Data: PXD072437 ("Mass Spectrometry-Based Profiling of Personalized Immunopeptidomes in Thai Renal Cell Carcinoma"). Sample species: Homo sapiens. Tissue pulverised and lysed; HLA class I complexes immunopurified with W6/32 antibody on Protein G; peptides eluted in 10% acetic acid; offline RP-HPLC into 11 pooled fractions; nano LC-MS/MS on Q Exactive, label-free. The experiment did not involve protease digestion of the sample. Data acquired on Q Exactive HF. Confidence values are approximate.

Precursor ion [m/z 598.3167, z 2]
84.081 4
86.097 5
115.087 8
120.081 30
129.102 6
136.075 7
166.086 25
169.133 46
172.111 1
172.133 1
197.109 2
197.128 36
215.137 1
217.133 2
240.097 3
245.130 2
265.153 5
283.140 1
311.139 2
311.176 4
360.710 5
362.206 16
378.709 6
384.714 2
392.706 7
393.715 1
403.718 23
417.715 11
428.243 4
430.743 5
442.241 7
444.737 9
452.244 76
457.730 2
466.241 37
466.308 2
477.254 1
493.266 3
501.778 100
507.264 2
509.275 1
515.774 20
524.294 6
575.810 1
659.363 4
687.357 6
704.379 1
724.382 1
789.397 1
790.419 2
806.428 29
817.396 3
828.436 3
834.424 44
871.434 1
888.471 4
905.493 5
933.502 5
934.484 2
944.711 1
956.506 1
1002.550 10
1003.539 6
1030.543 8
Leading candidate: (-17.03)-QQKRYFPVF (0.99)
PTMs: cyclisation to pyroglutamate on the N-terminus; Chemical formula: C59H82N14O13; Calculated monoisotopic mass: 1194.6186 Da; Intensity explained: 41%; Backbone bonds with an ion: 7 of 8; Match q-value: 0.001
Fragment assignments:
84.081 4 Imm-K-NH3
86.097 5 n/a
115.087 8 n/a
120.081 30 Imm-F
129.102 6 n/a
136.075 7 Imm-Y
166.086 25 y1
169.133 46 n/a
172.111 1 n/a
172.133 1 n/a
197.109 2 n/a
197.128 36 n/a
215.137 1 n/a
217.133 2 n/a
240.097 3 b2
245.130 2 n/a
265.153 5 y2
283.140 1 n/a
311.139 2 n/a
311.176 4 n/a
360.710 5 n/a
362.206 16 y3
378.709 6 n/a
384.714 2 n/a
392.706 7 n/a
393.715 1 n/a
403.718 23 n/a
417.715 11 b6^2
428.243 4 n/a
430.743 5 n/a
442.241 7 n/a
444.737 9 n/a
452.244 76 n/a
457.730 2 b7-NH3^2
466.241 37 b7^2
466.308 2 n/a
477.254 1 n/a
493.266 3 n/a
501.778 100 n/a
507.264 2 b4-NH3
509.275 1 y4
515.774 20 b8^2
524.294 6 b4
575.810 1 n/a
659.363 4 a5
687.357 6 b5
704.379 1 n/a
724.382 1 n/a
789.397 1 n/a
790.419 2 n/a
806.428 29 a6
817.396 3 b6-NH3
828.436 3 y6
834.424 44 b6
871.434 1 n/a
888.471 4 n/a
905.493 5 n/a
933.502 5 n/a
934.484 2 n/a
944.711 1 n/a
956.506 1 n/a
1002.550 10 a8
1003.539 6 n/a
1030.543 8 b8